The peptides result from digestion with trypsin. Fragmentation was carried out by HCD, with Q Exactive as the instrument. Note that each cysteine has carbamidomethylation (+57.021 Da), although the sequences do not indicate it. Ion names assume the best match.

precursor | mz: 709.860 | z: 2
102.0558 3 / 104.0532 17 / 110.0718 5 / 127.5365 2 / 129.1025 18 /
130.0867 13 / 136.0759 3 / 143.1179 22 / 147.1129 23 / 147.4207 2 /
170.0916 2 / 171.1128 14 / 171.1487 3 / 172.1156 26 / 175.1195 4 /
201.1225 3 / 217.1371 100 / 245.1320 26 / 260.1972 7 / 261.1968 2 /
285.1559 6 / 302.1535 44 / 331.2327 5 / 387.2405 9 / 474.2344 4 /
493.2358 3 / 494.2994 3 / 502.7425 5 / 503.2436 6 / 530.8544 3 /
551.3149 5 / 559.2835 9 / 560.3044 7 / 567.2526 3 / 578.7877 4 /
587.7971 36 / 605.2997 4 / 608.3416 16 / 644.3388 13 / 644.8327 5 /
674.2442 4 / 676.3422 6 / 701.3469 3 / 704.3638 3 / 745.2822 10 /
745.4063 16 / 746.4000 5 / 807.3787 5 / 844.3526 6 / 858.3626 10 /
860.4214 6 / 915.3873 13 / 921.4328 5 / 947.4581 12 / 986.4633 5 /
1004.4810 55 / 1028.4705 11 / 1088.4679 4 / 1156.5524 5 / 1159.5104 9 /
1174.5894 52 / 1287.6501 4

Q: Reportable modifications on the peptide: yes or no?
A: No reportable modification.

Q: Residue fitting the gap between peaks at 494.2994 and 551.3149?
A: The match is glycine (G): gap 57.0155, residue mass 57.0215.

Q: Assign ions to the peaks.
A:
mz,ion
147.1129,y1
260.1972,y2
331.2327,y3
494.2994,y4
551.3149,y5
608.3416,y6
745.4063,y7
860.4214,y8
947.4581,y9
474.2344,y9 2+
1004.4810,y10
502.7425,y10 2+
1174.5894,y12
587.7971,y12 2+
1287.6501,y13
644.3388,y13 2+
245.1320,b2
302.1535,b3
559.2835,b6
1088.4679,b11
1159.5104,b12
129.1025,y1-H2O
130.0867,y1-NH3
986.4633,y10-H2O
578.7877,y12-H2O 2+
217.1371,a2
701.3469,parent-NH3 2+
143.1179,int(IG-CO)
171.1128,int(IG)
104.0532,imm(M)
110.0718,imm(H)
136.0759,imm(Y)

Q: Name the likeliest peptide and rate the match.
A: {"MIGIGSDHGGYALK": "confident, 99%"}

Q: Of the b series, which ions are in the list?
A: b2, b3, b6, b11 and b12.

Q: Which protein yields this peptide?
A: Ribose-5-phosphate isomerase B (rpiB, B0MFN5, Anaerostipes caccae), residues 132 to 145.